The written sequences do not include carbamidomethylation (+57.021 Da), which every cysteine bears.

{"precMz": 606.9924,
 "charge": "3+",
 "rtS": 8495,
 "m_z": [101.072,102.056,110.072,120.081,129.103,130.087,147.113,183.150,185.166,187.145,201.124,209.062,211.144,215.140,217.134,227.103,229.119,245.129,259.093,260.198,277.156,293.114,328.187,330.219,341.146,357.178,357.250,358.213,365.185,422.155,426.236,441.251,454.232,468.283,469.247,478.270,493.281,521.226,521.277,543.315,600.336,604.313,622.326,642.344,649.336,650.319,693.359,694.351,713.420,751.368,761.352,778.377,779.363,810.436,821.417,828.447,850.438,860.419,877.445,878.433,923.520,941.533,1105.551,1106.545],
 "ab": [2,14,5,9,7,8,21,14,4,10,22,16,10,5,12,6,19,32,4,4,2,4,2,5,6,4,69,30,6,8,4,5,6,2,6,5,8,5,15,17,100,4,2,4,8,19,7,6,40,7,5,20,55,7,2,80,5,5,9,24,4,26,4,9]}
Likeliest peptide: PFIYQ[Deamidated]EVIDLGGEPIK (very strong)
Mods: deamidation on Q5; Monoisotopic mass: 1817.9451 Da; Bond coverage: 13 of 15; Order not shown by the fragments: P1-F2, G12-E13
Ions assigned:
  102.056 immonium E
  120.081 immonium F
  129.103 y1-H2O
  130.087 y1-NH3
  147.113 y1
  183.150 internal-PI-CO
  201.124 internal-EV-CO
  211.144 internal-PI
  217.134 a2
  227.103 internal-EP
  229.119 internal-EV
  245.129 b2
  259.093 internal-Q[Deamidated]E
  260.198 y2
  277.156 internal-IY
  293.114 internal-YQ[Deamidated]
  328.187 internal-VID
  330.219 a3
  341.146 internal-GGEP
  357.178 internal-LGGE
  357.250 y3
  358.213 b3
  422.155 internal-YQ[Deamidated]E
  468.283 y4-H2O
  493.281 a4
  521.226 internal-YQ[Deamidated]EV
  521.277 b4
  543.315 y5
  600.336 y6
  622.326 a5
  650.319 b5
  713.420 y7
  751.368 a6
  761.352 b6-H2O
  779.363 b6
  810.436 y8-H2O
  828.447 y8
  850.438 a7
  860.419 b7-H2O
  878.433 b7
  923.520 y9-H2O
  941.533 y9
  1106.545 b9

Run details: Species: Homo sapiens. The sample: material: stimulated saliva; extract: LysC and trypsin digest; method: nano-LC C18 reversed phase, Q Exactive HF, top12 DDA HCD. enzyme=trypsin. The method of fragmentation was HCD.